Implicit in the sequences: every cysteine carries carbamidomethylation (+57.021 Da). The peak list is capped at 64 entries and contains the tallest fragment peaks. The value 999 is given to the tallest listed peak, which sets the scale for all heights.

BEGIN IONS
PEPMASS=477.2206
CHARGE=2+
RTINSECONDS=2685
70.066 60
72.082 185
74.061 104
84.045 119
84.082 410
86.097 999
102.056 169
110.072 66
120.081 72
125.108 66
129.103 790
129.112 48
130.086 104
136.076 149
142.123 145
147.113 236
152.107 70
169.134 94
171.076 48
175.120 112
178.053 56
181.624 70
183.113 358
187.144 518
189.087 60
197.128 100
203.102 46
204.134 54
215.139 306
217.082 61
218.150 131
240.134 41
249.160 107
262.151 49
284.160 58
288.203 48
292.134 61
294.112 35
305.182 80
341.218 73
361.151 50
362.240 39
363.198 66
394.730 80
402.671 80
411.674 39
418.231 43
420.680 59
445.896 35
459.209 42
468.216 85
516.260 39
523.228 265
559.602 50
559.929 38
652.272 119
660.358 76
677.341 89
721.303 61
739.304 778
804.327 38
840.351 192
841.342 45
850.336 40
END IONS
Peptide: LTSECTSR (firm)
Chemical formula: C36H64N12O16S | Calculated mass: 952.4284 Da | Explained intensity: 50% | Bonds covered: 7 of 7
Fragment matches: {"immonium T": 74.061, "immonium E-H2O": 84.045, "immonium L/I": 86.097, "immonium E": 102.056, "immonium R": 129.112, "TS-H2O internal": 171.076, "y1": 175.120, "a2": 187.144, "TS internal": 189.087, "b2-H2O": 197.128, "b2": 215.139, "SE internal": 217.082, "y2": 262.151, "b3-H2O": 284.160, "y6-H2O^2+": 361.151, "y3": 363.198, "y7-H2O^2+": 411.674, "y7^2+": 420.680, "precursor-H2O^2+": 468.216, "y4": 523.228, "y5": 652.272, "y6": 739.304, "y7": 840.351}

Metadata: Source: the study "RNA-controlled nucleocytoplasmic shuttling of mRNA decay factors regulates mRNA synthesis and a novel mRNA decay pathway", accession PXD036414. Biological source: Saccharomyces cerevisiae. Sample conditions: treatment: anti-FLAG pull-down (bait Xrn1-FLAG); extract: SDS-PAGE in-gel tryptic digest. Peptides were generated by digestion with trypsin. Data were collected with HCD fragmentation on Q Exactive.